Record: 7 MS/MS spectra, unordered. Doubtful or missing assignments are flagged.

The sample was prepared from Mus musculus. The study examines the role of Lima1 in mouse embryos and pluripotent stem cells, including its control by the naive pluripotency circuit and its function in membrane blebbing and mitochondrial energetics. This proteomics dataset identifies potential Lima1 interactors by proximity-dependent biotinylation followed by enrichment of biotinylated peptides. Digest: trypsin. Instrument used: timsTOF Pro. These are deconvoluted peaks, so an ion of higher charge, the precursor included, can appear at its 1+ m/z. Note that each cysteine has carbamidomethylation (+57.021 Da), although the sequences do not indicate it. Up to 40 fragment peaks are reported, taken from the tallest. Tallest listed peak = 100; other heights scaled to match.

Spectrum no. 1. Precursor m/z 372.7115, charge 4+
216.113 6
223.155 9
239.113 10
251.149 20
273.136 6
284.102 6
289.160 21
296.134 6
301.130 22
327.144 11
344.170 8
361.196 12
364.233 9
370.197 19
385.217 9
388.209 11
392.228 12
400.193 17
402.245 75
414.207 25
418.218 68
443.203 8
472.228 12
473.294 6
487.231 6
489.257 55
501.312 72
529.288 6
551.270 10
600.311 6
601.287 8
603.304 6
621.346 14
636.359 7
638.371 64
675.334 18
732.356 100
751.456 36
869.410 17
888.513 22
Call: ERNSILWTKVNK (40%); something else (60%)
Assigned peaks: b3 at 400.193, b4 at 487.231, y8++ at 501.312, b5 at 600.311, y7 at 888.513

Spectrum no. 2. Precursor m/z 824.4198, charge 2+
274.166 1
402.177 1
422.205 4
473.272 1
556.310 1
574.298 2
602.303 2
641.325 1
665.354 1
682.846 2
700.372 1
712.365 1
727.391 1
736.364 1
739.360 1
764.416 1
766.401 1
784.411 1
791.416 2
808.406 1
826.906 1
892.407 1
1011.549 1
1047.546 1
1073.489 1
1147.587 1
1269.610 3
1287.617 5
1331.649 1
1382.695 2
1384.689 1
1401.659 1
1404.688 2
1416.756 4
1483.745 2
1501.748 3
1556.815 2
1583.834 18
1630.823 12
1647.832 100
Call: CAIGVTHFQLVQM[Oxidation]K (90%)
Assigned peaks: b4 at 402.177, y3 at 422.205, y9++ at 574.298, b6 at 602.303, y12-NH3++ at 700.372, b7 at 739.360, y9 at 1147.587, y12 at 1416.756, b13-H2O at 1483.745, b13 at 1501.748, precursor at 1647.832

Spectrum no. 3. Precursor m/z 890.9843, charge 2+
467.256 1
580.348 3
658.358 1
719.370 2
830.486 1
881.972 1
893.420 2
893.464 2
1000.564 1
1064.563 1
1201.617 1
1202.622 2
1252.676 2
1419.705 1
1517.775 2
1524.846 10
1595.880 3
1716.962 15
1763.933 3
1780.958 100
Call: NAAPILHLSGM[Oxidation]DVTVVK (90%)
Assigned peaks: b5 at 467.256, b6 at 580.348, b8 at 830.486, precursor-H2O++ at 881.972, y10-CH4SO at 1000.564, y10 at 1064.563, y11 at 1201.617, b14-NH3 at 1419.705, b15-H2O at 1517.775, y14 at 1524.846, y15 at 1595.880, precursor at 1780.958

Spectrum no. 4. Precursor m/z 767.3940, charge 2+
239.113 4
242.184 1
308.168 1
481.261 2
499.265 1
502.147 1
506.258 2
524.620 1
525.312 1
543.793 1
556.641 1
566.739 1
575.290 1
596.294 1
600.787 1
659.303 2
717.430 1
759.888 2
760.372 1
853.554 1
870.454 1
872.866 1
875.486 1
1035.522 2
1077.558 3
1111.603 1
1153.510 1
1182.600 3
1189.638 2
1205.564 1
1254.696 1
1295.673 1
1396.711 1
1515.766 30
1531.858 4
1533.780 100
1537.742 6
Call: HTLFCGTTVIQTR (90%)
Assigned peaks: b2 at 239.113, b4-H2O at 481.261, b4 at 499.265, b5 at 659.303, y6 at 717.430, y8 at 875.486, y9 at 1035.522, y10 at 1182.600, y11 at 1295.673, y12 at 1396.711, precursor at 1533.780

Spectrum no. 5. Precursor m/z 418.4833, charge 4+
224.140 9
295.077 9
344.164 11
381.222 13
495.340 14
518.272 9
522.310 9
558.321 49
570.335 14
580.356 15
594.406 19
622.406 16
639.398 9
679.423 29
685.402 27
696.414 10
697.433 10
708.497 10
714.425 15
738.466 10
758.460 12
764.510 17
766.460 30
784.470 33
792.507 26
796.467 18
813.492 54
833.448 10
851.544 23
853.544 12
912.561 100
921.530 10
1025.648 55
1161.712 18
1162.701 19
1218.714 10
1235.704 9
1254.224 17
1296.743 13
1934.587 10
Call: M[Oxidation]M[Oxidation]LTHLVVRPGLGSK (99%)
Assigned peaks: b2 at 295.077, b3-CH4SO at 344.164, y6 at 558.321, y7-H2O at 696.414, y7 at 714.425, y8-NH3 at 796.467, y8 at 813.492, y9 at 912.561, y10 at 1025.648, y11 at 1162.701

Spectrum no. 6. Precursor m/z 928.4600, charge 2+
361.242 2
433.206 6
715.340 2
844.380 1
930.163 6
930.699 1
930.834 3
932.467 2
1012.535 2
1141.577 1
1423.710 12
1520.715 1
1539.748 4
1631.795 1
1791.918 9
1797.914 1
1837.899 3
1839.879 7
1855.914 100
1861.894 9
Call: FGIDPNAELM[Oxidation]YEVTLK (90%)
Assigned peaks: y3 at 361.242, b4 at 433.206, b7 at 715.340, b8 at 844.380, y8 at 1012.535, y9 at 1141.577, y12 at 1423.710, y13-H2O at 1520.715, precursor at 1855.914

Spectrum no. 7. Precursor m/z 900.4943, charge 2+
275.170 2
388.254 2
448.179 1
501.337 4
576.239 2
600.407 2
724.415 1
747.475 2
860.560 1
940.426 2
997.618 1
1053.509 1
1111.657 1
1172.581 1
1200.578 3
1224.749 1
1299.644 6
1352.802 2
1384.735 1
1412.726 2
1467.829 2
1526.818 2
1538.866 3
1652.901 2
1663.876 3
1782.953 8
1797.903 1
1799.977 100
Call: FNADQLNHLFVLIQK (99%)
Assigned peaks: y2 at 275.170, y3 at 388.254, b4 at 448.179, y4 at 501.337, b5 at 576.239, y5 at 600.407, y6 at 747.475, y7 at 860.560, b8 at 940.426, y8 at 997.618, b9 at 1053.509, y9 at 1111.657, a10 at 1172.581, b10 at 1200.578, y10 at 1224.749, b11 at 1299.644, y11 at 1352.802, a12 at 1384.735, b12 at 1412.726, y12 at 1467.829, y13 at 1538.866, y14 at 1652.901, precursor at 1799.977